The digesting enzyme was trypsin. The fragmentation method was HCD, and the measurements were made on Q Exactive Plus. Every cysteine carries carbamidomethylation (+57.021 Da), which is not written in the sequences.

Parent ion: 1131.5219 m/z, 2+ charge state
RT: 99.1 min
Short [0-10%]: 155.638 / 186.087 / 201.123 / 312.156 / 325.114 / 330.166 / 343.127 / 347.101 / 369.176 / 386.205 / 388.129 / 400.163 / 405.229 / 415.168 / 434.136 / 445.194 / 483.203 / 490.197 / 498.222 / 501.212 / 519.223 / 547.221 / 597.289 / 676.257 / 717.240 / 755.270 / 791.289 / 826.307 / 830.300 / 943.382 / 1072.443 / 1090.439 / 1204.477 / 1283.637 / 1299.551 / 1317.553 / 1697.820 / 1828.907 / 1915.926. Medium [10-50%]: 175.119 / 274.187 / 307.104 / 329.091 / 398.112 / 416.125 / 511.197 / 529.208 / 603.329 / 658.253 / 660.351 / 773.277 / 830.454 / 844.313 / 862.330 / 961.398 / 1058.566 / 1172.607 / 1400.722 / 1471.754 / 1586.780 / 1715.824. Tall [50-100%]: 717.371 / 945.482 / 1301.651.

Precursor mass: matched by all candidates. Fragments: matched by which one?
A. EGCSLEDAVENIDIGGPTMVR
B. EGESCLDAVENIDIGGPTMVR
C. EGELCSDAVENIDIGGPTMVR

A. Series b and y, matched ions: 27 for A, 21 for B and 21 for C.

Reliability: very strong, 99%
Peaks accounted for: 175.119 (y1) | 201.123 (SL internal) | 274.187 (y2) | 312.156 (SLE-H2O internal) | 329.091 (b3-H2O) | 330.166 (SLE internal) | 347.101 (b3) | 405.229 (y3) | 416.125 (b4-H2O) | 434.136 (b4) | 445.194 (SLED internal) | 490.197 (CSLE internal) | 519.223 (a5) | 529.208 (b5-H2O) | 547.221 (b5) | 603.329 (y5) | 658.253 (b6-H2O) | 660.351 (y6) | 676.257 (b6) | 717.371 (y7) | 773.277 (b7-H2O) | 791.289 (b7) | 830.454 (y8) | 844.313 (b8-H2O) | 862.330 (b8) | 943.382 (b9-H2O) | 945.482 (y9) | 961.398 (b9) | 1058.566 (y10) | 1090.439 (b10) | 1172.607 (y11) | 1204.477 (b11) | 1283.637 (y12-H2O) | 1299.551 (b12-H2O) | 1301.651 (y12) | 1317.553 (b12) | 1400.722 (y13) | 1471.754 (y14) | 1586.780 (y15) | 1697.820 (y16-H2O) | 1715.824 (y16) | 1828.907 (y17) | 1915.926 (y18)